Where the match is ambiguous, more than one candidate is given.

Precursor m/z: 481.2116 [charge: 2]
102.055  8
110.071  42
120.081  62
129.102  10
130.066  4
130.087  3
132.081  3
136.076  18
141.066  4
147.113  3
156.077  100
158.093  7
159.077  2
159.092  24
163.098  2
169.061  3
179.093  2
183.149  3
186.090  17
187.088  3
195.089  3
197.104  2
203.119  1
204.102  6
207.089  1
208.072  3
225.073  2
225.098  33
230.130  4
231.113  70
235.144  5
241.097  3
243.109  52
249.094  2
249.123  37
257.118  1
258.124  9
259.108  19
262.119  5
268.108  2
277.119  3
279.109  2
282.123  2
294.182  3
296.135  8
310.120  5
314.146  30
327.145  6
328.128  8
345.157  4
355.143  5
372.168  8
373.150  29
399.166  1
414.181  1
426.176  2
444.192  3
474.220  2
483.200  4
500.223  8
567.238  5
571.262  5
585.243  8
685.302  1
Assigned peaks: y1 (156.077); y2 (243.109); y3 (314.146); y4 (500.223); y5 (571.262); y6 (685.302); b2 (277.119); y2-H2O (225.098); y3-H2O (296.135); b2-H2O (259.108); b3-H2O (373.150); b4-H2O (444.192); a1 (102.055); a2 (249.123); int(AS-H2O) (141.066); int(AS) (159.077); int(AW-CO) (230.130); int(AW) (258.124); int(FN) (262.119); int(WAS-H2O) (327.145); int(WAS) (345.157); int(NAW) (372.168); imm H (110.071); imm F (120.081); imm W (159.092)
Best match: EFNAWASH [0.99]
Formula: C44H56N12O13 | Monoisotopic mass: 960.4090 Da | Explained intensity: 69% | Bonds covered: 6 of 7 | From protein: GMP synthase [glutamine-hydrolyzing] subunit A (guaAA, Q58970) | Position in protein: 118-125 | Protein's organism: Methanocaldococcus jannaschii | Termini: one end was not made by the enzyme | Order not shown by the fragments: E1-F2

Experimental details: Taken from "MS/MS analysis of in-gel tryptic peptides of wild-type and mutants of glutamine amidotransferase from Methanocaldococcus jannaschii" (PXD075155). Origin (species): Methanocaldococcus jannaschii. Sample details: material: purified recombinant glutamine amidotransferase, in-gel tryptic peptides; genotype: D110N substitution. Proteins were subjected to digestion with trypsin. Data were collected on Q Exactive HF.